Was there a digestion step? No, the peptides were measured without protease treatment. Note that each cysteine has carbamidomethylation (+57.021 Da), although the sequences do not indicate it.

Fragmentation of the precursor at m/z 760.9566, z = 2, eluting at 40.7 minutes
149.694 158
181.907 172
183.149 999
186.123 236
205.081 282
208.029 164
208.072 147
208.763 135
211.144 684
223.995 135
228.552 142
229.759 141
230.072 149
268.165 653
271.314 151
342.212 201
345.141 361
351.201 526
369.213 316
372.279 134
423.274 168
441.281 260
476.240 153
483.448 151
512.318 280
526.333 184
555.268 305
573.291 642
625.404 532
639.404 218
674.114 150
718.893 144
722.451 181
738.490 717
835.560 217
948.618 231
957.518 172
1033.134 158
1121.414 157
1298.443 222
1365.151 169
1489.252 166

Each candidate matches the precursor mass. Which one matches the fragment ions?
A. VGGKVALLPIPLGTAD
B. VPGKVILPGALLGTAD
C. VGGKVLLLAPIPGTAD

A
Ion matches (b and y): 9 for A, 2 for B and 5 for C.

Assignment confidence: high, 99%
Annotated peaks: a3 at 186.12, y2 at 205.08, int PLG at 268.17, b4 at 342.21, y4-H2O at 345.14, int PLGT at 369.21, b5-H2O at 423.27, b5 at 441.28, y5 at 476.24, b6 at 512.32, y6-H2O at 555.27, y6 at 573.29, b7 at 625.40, b8 at 738.49, b10 at 948.62